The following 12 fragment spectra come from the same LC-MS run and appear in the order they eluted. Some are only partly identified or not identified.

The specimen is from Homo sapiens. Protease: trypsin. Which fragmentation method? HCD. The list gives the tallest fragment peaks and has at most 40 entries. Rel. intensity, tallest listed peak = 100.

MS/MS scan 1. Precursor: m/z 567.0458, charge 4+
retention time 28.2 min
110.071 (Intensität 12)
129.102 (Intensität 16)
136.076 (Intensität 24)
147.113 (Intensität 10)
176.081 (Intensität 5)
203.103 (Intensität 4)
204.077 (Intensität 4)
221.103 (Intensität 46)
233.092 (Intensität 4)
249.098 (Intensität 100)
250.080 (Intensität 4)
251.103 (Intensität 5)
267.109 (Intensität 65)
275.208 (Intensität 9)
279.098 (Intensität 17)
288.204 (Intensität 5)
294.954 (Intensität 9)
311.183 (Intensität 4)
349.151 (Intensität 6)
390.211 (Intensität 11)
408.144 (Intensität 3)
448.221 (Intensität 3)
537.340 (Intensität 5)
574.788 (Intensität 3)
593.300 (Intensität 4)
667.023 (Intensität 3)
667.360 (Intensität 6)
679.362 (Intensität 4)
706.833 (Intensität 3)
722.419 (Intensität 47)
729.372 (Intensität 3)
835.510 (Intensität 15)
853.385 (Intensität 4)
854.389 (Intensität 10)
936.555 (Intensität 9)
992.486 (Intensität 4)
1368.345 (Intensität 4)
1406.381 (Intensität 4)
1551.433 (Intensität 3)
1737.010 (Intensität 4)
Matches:
* EHPGRPPSSPTDATIGQYVKK, probability 90%
Modified residues: none | Theoretical neutral mass: 2264.1549 Da | Error: -0.4 ppm | Explained intensity: 67% | Protein match: KN motif and ankyrin repeat domain-containing protein 4 (KANK4, Q5T7N3) | Taxon: Homo sapiens | Order taken from the database: E1-H2, P3-A13, G16-Q17, Y18-V19
Matched peaks: imm H = 110.07; y1-H2O = 129.10; imm Y = 136.08; y1 = 147.11; b2-H2O = 249.10; b2 = 267.11; y2 = 275.21; int PGR = 311.18; int GQY = 349.15; int GQYV = 448.22; y4 = 537.34; y19+++ = 667.02; y19+++ isotope = 667.36; b14-H2O++ = 706.83; y6 = 722.42; y7 = 835.51; y8 = 936.56

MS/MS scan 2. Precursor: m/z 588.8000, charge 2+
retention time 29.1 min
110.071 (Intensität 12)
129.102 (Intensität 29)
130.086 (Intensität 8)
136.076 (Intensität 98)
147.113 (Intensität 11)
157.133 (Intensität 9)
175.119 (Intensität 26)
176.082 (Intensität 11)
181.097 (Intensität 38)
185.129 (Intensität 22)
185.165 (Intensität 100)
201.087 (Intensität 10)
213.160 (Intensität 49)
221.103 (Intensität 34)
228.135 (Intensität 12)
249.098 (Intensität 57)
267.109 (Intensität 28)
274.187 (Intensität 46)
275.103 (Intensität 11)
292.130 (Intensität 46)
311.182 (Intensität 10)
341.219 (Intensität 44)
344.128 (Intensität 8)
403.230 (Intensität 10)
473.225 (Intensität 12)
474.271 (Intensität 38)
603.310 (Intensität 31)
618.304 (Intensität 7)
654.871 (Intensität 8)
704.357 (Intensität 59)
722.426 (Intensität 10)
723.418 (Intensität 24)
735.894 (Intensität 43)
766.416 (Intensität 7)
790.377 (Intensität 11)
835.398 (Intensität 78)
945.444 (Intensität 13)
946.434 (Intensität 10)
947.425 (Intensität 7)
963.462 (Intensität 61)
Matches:
* IVQMTEAEVR selected as M+1, probability 90%
Modified residues: none | Theoretical neutral mass: 1174.6016 Da | Explained intensity: 52% | Protein match: Serine/threonine-protein phosphatase PP1-beta catalytic subunit (PPP1CB, P62140) | Taxon: Homo sapiens | Order taken from the database: I1-V2
Matched peaks: y1 = 175.12; a2 = 185.17; int EA = 201.09; b2 = 213.16; int VQ = 228.14; y2 = 274.19; b3 = 341.22; y3 = 403.23; y8-H2O++ = 473.23; y4 = 474.27; y5 = 603.31; y6 = 704.36; y7 = 835.40; y8-H2O = 945.44; y8-NH3 = 946.43; y8 = 963.46

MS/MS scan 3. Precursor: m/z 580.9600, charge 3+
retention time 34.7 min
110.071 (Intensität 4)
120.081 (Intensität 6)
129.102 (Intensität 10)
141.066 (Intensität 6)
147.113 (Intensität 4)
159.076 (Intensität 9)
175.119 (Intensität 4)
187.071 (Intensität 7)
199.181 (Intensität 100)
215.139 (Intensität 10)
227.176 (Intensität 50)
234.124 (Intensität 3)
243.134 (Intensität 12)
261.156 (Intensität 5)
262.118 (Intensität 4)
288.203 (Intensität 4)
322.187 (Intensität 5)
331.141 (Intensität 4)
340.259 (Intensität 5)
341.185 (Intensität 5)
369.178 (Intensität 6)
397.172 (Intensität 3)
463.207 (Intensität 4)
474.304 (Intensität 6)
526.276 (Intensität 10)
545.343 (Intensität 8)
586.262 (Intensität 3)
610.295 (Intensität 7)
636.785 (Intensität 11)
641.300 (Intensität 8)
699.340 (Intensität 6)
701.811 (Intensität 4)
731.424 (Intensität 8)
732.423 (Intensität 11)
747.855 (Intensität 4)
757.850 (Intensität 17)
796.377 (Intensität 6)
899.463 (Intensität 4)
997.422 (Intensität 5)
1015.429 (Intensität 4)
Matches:
* LLLETGVC[Carbamidomethyl]N[Deamidated]VDHQNK, probability 99%
Modified residues: carbamidomethylation on C8 and deamidation on N9 | Theoretical neutral mass: 1739.8512 Da | Error: +4.0 ppm | Explained intensity: 70% | Protein match: KN motif and ankyrin repeat domain-containing protein 4 (KANK4, Q5T7N3) | Taxon: Homo sapiens | Order taken from the database: G6-V7, C8-V10, H12-Q13
Matched peaks: imm H = 110.07; y1-H2O = 129.10; int TG-H2O = 141.07; y1 = 147.11; int TG = 159.08; a2 = 199.18; int LE-CO = 215.14; b2 = 227.18; int LE = 243.13; y2 = 261.16; b3 = 340.26; y4 = 526.28; y10++ = 586.26; y11++ = 636.79; y5 = 641.30; y13++ = 757.85; y8-H2O = 997.42; y8 = 1015.43

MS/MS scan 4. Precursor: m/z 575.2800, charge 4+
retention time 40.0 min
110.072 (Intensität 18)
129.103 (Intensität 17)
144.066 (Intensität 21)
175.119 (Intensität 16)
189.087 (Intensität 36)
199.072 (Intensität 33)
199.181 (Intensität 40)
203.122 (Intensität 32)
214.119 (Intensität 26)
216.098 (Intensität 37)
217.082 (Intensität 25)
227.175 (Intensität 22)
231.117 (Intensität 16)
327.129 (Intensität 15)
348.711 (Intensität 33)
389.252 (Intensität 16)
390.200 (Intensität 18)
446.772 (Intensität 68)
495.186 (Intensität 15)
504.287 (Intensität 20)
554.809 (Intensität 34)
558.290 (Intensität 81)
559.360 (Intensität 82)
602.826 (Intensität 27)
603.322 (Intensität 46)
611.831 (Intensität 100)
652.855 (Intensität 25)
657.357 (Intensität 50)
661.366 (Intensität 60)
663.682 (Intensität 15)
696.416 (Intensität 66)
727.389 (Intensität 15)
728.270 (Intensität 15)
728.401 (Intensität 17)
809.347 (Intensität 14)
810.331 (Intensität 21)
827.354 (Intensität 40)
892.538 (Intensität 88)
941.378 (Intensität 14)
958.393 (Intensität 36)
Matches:
* DTQGQ[Deamidated]TDVMVNTDPVHGLLTR, probability 70%
* DTQGQTDVMVNTDPVHGLLTR selected as M+1, probability 15%
* DTQ[Deamidated]GQTDVMVNTDPVHGLLTR, probability 10%
Protein match: KN motif and ankyrin repeat domain-containing protein 4 (KANK4, Q5T7N3) | Taxon: Homo sapiens
Matched peaks (best match): imm H = 110.07; y1 = 175.12; a2 = 189.09; b2-H2O = 199.07; int LL-CO = 199.18; int VM-CO = 203.12; int VN = 214.12; int NT = 216.10; b2 = 217.08; int LL = 227.18; int VM = 231.12; b3-H2O = 327.13; y6++ = 348.71; y3 = 389.25; y8++ = 446.77; y9++ = 504.29; y10++ = 554.81; y5 = 559.36; y11-H2O++ = 602.83; y11-NH3++ = 603.32; y11++ = 611.83; y12-NH3++ = 652.86; y12++ = 661.37; y6 = 696.42; y8 = 892.54

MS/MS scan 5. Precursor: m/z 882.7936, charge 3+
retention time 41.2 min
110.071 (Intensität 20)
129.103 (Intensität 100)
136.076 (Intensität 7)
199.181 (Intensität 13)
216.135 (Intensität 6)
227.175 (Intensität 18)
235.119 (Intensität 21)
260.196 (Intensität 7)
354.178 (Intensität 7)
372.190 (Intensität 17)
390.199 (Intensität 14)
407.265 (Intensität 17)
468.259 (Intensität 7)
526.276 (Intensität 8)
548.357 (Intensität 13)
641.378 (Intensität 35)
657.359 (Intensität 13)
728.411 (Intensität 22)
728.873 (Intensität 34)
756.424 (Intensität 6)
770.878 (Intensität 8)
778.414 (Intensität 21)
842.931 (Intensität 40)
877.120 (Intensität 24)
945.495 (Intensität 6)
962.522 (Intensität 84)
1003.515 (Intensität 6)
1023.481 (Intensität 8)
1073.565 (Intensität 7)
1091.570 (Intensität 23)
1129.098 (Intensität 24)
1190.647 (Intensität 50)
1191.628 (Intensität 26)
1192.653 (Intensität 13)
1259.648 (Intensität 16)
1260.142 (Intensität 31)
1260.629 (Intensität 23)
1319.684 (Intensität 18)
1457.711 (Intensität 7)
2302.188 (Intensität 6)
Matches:
* KSSSPAVVASYLHEVQ[Deamidated]PHSPHFLK, probability 99%
Modified residues: deamidation on Q16 | Theoretical neutral mass: 2645.3602 Da | Error: -0.5 ppm | Explained intensity: 81% | Protein match: KN motif and ankyrin repeat domain-containing protein 4 (KANK4, Q5T7N3) | Taxon: Homo sapiens | Order taken from the database: P5-V7, A9-L12, P17-H18, P20-H21, L23-K24
Matched peaks: imm H = 110.07; y1-H2O = 129.10; imm Y = 136.08; b2 = 216.14; int PH = 235.12; y2 = 260.20; b4-H2O = 372.19; b4 = 390.20; y3 = 407.27; y5 = 641.38; b7 = 657.36; y6 = 728.41; b14++ = 728.87; b8 = 756.42; b15++ = 778.41; b16++ = 842.93; prec-NH3+++ = 877.12; y8-NH3 = 945.50; y8 = 962.52; b19++ = 1003.52; y9-H2O = 1073.57; y9 = 1091.57; y20++ = 1129.10; b12 = 1190.65; y23++ = 1259.65; y23++ isotope = 1260.14; y11 = 1319.68

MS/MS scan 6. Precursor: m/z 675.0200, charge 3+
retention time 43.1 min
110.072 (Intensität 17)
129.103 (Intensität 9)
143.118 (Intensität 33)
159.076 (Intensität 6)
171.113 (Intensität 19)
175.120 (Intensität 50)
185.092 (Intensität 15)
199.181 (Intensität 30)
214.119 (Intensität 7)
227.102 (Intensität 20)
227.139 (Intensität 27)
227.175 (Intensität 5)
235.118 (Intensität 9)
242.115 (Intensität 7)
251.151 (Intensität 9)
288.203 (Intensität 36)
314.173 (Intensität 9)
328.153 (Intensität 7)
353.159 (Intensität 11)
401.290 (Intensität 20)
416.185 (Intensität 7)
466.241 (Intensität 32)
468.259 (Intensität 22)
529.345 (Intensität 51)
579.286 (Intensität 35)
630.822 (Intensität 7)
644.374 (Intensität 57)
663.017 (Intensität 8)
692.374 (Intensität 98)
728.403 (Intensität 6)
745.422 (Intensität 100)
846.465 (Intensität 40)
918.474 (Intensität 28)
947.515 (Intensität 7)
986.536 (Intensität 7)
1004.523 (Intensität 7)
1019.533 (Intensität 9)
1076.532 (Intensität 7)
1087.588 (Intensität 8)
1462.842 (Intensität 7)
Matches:
* [Acetyl]-ALSQHLPETGTTTDQLLR, probability 99%
Modified residues: acetylation on the N-terminus | Theoretical neutral mass: 2022.0382 Da | Error: -0.0 ppm | Explained intensity: 84% | Protein match: KN motif and ankyrin repeat domain-containing protein 4 (KANK4, Q5T7N3) | Taxon: Homo sapiens | Order taken from the database: A1-L2, Q4-H5, P7-E8
Matched peaks: imm H = 110.07; int TG = 159.08; y1 = 175.12; int LL-CO = 199.18; int PE = 227.10; b2 = 227.14; int LL = 227.18; int HL = 251.15; y2 = 288.20; b3 = 314.17; int PET = 328.15; int SQH = 353.16; y3 = 401.29; int LSQH = 466.24; y4 = 529.35; b5 = 579.29; b12-H2O++ = 630.82; y5 = 644.37; b6 = 692.37; y6-NH3 = 728.40; y6 = 745.42; y7 = 846.47; b8 = 918.47; y8 = 947.52; y9-H2O = 986.54; y9 = 1004.52; b9 = 1019.53; b10 = 1076.53; y10-H2O = 1087.59

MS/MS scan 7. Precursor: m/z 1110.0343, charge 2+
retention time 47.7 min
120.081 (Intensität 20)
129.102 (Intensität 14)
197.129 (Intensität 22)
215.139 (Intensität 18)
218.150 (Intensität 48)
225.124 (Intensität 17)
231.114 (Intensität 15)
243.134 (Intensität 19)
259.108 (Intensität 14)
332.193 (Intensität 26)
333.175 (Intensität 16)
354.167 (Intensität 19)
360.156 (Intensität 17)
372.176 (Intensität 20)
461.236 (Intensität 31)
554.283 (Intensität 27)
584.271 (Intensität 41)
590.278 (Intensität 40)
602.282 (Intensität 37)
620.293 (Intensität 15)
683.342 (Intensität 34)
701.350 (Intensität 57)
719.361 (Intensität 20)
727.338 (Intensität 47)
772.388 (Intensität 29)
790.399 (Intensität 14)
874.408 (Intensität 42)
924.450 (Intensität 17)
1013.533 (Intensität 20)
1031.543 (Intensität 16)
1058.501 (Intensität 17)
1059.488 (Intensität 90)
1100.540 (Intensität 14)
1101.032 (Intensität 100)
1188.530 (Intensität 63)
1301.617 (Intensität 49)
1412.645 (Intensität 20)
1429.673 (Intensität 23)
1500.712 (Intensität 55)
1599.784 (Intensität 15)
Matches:
* ELEFTVAQLEGQFHQ[Deamidated]ENAK, probability 85%
* ELEFTVAQLEGQFHQEN[Deamidated]AK, probability 10%
The fragments leave the site open.
Modified residues: deamidation on Q15 | Theoretical neutral mass: 2218.0542 Da | Error: -0.1 ppm | Explained intensity: 82% | Protein match: KN motif and ankyrin repeat domain-containing protein 4 (KANK4, Q5T7N3) | Taxon: Homo sapiens | Order taken from the database: E1-L2, F4-T5, G11-Q12, A18-K19
Matched peaks (best match): imm F = 120.08; y1-H2O = 129.10; a2 = 215.14; y2 = 218.15; b2-H2O = 225.12; b2 = 243.13; y3 = 332.19; b3-H2O = 354.17; b3 = 372.18; y4 = 461.24; y5 = 590.28; b5-H2O = 602.28; b5 = 620.29; b6-H2O = 701.35; b6 = 719.36; y6 = 727.34; b7-H2O = 772.39; b7 = 790.40; y7 = 874.41; y16++ = 924.45; b9-H2O = 1013.53; b9 = 1031.54; y9 = 1059.49; prec-H2O++ = 1101.03; y10 = 1188.53; y11 = 1301.62; y12-NH3 = 1412.65; y12 = 1429.67; y13 = 1500.71; y14 = 1599.78

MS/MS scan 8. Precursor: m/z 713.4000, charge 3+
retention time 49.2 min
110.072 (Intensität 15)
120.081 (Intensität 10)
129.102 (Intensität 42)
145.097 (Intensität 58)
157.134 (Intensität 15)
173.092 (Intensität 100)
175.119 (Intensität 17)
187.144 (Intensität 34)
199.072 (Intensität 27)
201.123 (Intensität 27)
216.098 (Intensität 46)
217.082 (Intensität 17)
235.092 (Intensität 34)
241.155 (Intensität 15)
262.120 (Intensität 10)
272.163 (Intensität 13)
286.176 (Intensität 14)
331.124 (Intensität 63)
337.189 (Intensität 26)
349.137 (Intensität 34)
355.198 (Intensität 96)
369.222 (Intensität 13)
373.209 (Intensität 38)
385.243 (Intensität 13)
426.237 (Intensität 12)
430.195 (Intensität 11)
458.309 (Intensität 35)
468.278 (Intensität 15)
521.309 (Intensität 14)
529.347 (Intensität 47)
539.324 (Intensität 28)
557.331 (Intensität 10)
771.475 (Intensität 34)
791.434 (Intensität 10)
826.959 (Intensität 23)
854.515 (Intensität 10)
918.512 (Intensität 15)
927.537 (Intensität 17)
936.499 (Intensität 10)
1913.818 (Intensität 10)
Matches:
* TALSIALKSPTHM[Oxidation]EIAGLLR, probability 90%
Modified residues: oxidation on M13 | Theoretical neutral mass: 2137.1929 Da | Error: -6.9 ppm | Explained intensity: 57% | Protein match: KN motif and ankyrin repeat domain-containing protein 4 (KANK4, Q5T7N3) | Taxon: Homo sapiens | Order taken from the database: T1-A2, L7-H12, E14-I15, G17-L19
Matched peaks: imm H = 110.07; a2 = 145.10; b2 = 173.09; y1 = 175.12; int LS = 201.12; int ALS = 272.16; b3 = 286.18; b4-H2O = 355.20; b4 = 373.21; int ALSI = 385.24; y4 = 458.31; b5-H2O = 468.28; y5 = 529.35; b6-H2O = 539.32; b6 = 557.33; y7 = 771.48; y14++ = 791.43; y15++ = 826.96; y8-CH4SO = 854.52; y8 = 918.51

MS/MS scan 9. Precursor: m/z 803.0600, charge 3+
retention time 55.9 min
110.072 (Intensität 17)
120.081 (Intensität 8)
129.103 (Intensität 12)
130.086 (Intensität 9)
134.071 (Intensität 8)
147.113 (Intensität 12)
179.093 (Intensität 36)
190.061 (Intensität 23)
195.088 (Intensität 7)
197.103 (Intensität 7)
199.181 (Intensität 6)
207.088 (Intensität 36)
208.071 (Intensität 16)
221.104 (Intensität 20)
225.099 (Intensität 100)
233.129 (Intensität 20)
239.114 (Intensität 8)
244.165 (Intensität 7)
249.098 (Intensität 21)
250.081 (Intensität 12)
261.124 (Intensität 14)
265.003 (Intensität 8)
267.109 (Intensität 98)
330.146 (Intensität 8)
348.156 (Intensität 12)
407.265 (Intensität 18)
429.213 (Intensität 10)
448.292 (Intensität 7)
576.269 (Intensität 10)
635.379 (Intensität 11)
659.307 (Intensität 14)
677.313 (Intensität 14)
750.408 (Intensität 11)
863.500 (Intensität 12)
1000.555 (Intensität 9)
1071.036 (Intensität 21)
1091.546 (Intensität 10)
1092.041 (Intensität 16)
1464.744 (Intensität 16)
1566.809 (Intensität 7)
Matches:
* [Acetyl]-SHPYSVETPYGFHLDLDFLK, probability 90%
Modified residues: acetylation on the N-terminus | Theoretical neutral mass: 2406.1532 Da | Error: +2.1 ppm | Explained intensity: 45% | Protein match: KN motif and ankyrin repeat domain-containing protein 4 (KANK4, Q5T7N3) | Taxon: Homo sapiens | Order taken from the database: S1-H2, P3-T8, P9-F12, L16-D17, F18-L19
Matched peaks: imm H = 110.07; imm F = 120.08; y1-H2O = 129.10; y1-NH3 = 130.09; y1 = 147.11; a2 = 239.11; b2-H2O = 249.10; b2 = 267.11; b6-H2O++ = 348.16; y3 = 407.27; int PYSVE = 576.27; y5 = 635.38; int PYSVET = 677.31; y6 = 750.41; y7 = 863.50; y8 = 1000.56; y18++ = 1071.04; y12 = 1464.74

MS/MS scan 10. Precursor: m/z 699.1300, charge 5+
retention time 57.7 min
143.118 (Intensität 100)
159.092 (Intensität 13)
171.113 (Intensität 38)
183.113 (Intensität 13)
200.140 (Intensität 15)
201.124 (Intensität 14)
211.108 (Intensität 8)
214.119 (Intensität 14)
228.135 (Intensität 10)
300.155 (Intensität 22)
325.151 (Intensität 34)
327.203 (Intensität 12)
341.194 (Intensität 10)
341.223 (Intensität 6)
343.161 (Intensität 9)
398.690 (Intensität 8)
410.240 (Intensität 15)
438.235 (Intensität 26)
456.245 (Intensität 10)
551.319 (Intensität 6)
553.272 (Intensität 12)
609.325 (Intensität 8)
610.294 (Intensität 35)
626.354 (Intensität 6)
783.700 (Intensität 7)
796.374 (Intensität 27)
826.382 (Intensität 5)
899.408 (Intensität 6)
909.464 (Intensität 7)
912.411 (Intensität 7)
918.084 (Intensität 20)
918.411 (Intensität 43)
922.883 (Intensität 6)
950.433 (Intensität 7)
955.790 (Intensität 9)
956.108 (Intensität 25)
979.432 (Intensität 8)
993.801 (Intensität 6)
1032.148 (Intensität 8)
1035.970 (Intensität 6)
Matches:
* GIEVNLLGSMESESWGHRGEEN[Deamidated]GLLWGPDGHK, probability 85%
Modified residues: deamidation on N22 | Theoretical neutral mass: 3490.6212 Da | Error: -2.2 ppm | Explained intensity: 75% | Protein match: KN motif and ankyrin repeat domain-containing protein 4 (KANK4, Q5T7N3) | Taxon: Homo sapiens | Order taken from the database: G1-I2, V4-N5, G8-E11, S12-L24, P28-D29, G30-K32
Matched peaks: a2 = 143.12; imm W = 159.09; b2 = 171.11; int NL-CO = 200.14; int VN = 214.12; int NL = 228.14; b3 = 300.16; int EVN-H2O = 325.15; int VNL = 327.20; y3 = 341.19; int EVN = 343.16; y7++ = 398.69; int IEVN = 456.25; y5 = 553.27; b6-NH3 = 609.33; y6 = 610.29; b6 = 626.35; y21+++ = 783.70; y7 = 796.37; b25+++ = 899.41; y8 = 909.46; y25+++ = 918.41; y26+++ = 956.11; y27+++ = 993.80

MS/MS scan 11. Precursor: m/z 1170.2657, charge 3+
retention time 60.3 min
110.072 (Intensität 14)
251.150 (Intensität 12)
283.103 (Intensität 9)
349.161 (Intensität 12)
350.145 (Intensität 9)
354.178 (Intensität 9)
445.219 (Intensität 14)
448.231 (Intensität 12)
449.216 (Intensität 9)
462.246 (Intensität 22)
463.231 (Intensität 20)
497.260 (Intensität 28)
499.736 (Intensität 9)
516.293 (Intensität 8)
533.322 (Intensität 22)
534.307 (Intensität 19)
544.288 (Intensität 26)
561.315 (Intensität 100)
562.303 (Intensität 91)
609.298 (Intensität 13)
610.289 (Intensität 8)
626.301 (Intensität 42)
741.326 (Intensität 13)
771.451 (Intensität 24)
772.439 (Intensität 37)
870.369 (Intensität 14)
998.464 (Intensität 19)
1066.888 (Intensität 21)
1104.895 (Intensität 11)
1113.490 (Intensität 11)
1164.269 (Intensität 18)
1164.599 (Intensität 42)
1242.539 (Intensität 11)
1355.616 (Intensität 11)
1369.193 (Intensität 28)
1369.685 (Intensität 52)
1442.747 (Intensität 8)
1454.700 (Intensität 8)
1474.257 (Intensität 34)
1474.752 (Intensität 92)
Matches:
* VPNHLPLPGPPFSFQN[Deamidated]VLVVLEDKEDEHNAR, probability 55%
* VPNHLPLPGPPFSFQ[Deamidated]NVLVVLEDKEDEHNAR, probability 30%
The fragments leave the site open.
Protein match: KN motif and ankyrin repeat domain-containing protein 4 (KANK4, Q5T7N3) | Taxon: Homo sapiens
Matched peaks (best match): imm H = 110.07; int HL = 251.15; int PNH = 349.16; b4 = 448.23; int PNHL = 462.25; y4 = 497.26; y8++ = 499.74; a5 = 533.32; b5-NH3 = 544.29; b5 = 561.32; y5 = 626.30; y6 = 741.33; b7 = 771.45; y7 = 870.37; y8 = 998.46; y29+++ = 1104.90; y9 = 1113.49; prec-H2O+++ = 1164.27; prec-NH3+++ = 1164.60; y10 = 1242.54; y11 = 1355.62; y24++ = 1369.69; y12 = 1454.70; y26++ = 1474.75

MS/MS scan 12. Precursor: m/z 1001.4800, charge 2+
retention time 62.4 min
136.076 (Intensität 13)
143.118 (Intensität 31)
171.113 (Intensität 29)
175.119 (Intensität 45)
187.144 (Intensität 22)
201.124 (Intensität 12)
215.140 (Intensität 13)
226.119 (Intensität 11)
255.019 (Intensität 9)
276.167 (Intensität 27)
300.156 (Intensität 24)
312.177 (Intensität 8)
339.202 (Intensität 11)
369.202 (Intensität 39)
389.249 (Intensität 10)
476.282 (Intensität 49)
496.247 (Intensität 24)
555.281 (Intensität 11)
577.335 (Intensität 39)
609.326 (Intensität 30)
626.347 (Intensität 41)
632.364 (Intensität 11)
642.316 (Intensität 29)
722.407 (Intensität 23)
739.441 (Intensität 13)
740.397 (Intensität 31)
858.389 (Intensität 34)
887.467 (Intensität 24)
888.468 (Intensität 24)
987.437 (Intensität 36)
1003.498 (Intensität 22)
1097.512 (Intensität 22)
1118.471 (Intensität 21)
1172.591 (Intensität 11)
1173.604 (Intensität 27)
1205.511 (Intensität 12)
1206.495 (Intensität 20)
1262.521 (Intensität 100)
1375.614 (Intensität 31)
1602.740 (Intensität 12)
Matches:
* GIEVNLLGSMESESWGHR selected as M+1, probability 90%
Modified residues: none | Theoretical neutral mass: 1999.9422 Da | Explained intensity: 59% | Protein match: KN motif and ankyrin repeat domain-containing protein 4 (KANK4, Q5T7N3) | Taxon: Homo sapiens | Order taken from the database: G1-I2, N5-L6, S12-E13
Matched peaks: a2 = 143.12; b2 = 171.11; y1 = 175.12; b3 = 300.16; y2 = 312.18; y3 = 369.20; b5-NH3 = 496.25; y4 = 555.28; b6-NH3 = 609.33; b6 = 626.35; y5 = 642.32; b7-NH3 = 722.41; b7 = 739.44; y7 = 858.39; y8 = 987.44; y9 = 1118.47; y10 = 1205.51; y11 = 1262.52; y12 = 1375.61; y14 = 1602.74